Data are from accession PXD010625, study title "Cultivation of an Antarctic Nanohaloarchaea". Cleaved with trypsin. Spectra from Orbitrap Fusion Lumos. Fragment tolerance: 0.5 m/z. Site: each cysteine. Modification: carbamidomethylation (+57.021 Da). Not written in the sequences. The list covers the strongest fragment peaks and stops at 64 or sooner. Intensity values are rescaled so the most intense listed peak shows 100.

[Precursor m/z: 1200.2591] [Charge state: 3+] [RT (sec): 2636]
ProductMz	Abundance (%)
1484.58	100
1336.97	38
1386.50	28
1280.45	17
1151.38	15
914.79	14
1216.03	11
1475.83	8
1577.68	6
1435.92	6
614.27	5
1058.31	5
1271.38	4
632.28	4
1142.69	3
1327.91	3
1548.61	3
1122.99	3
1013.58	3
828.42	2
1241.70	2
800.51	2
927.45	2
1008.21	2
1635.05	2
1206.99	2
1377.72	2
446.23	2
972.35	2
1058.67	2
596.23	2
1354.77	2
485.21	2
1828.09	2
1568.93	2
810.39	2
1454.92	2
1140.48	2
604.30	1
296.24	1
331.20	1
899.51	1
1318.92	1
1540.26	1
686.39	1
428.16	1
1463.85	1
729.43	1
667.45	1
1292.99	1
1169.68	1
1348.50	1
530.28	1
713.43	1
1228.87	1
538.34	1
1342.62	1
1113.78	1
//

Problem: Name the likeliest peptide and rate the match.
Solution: TGGDDGEPVVLEEGETADAFRVIVENVANNAGVVR
P(correct): 99%

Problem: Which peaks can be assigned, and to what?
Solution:
y8	800.51
y10	1013.58
y11	1142.69
y12	1241.70
y17	1828.09
y17^2	914.79
y18^2	972.35
y20^2	1058.31
y22^2	1151.38
y23^2	1216.03
y24^2	1280.45
y25^2	1336.97
y26^2	1386.50
y30^2	1577.68
y31^2	1635.05
b4	331.20
b5	446.23
b7	632.28
b9	828.42
b10	927.45
y24-H2O^2	1271.38
y25-H2O^2	1327.91
b7-H2O	614.27
y28^2 or b15	1484.58

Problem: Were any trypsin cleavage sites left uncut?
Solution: 1 missed, following R21.

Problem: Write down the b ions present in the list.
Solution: b4, b5, b7, b9 and b10.